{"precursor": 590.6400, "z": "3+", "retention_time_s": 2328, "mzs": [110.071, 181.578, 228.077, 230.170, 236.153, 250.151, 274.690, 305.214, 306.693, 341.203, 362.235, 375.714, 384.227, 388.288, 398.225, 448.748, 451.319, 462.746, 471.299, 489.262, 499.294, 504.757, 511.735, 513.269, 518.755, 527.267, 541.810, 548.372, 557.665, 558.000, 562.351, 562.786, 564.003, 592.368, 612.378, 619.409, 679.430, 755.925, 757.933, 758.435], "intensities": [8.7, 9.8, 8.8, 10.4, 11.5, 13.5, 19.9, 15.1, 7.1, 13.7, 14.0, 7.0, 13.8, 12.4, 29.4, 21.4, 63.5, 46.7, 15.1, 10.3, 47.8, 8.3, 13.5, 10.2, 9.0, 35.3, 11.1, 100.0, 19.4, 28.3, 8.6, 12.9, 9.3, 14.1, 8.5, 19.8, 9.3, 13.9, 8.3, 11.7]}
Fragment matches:
imm H	110.071
b2 2+	250.151
y2 2+	274.690
tag ion	305.214
b3 2+	306.693
b4-H3PO4 2+	341.203
b1	362.235
b5-H3PO4 2+	398.225
y1	451.319
b6-H3PO4 2+	462.746
a2	471.299
b2	499.294
b6 2+	511.735
b7-H3PO4 2+	527.267
y2	548.372
b8-H3PO4 2+	562.786
b3	612.378
y3	619.409
Leading candidate: [TMTpro]-GHLS[Phospho]NEEAPK[TMTpro] (almost certain, 99%)
Modifications: a TMTpro tag on the N-terminus, phosphorylation on S4 and a TMTpro tag on K10; Molecular formula: C61[13C]14H123N16[15N]4O26P; Intensity explained: 64%; Backbone bonds with an ion: 7 of 9; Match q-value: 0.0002; Protein: Death-inducer obliterator 1 (Dido1, Q8C9B9); Protein positions: 5-14; Neutral mass: 1768.898 Da

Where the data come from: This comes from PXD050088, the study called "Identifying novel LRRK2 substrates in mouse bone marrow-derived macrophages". Organism of origin: Mus musculus. Experimental condition: material: bone marrow-derived macrophages. Proteolysis was carried out with trypsin. Mass spectrometer: Orbitrap Eclipse. Fragmentation method: HCD.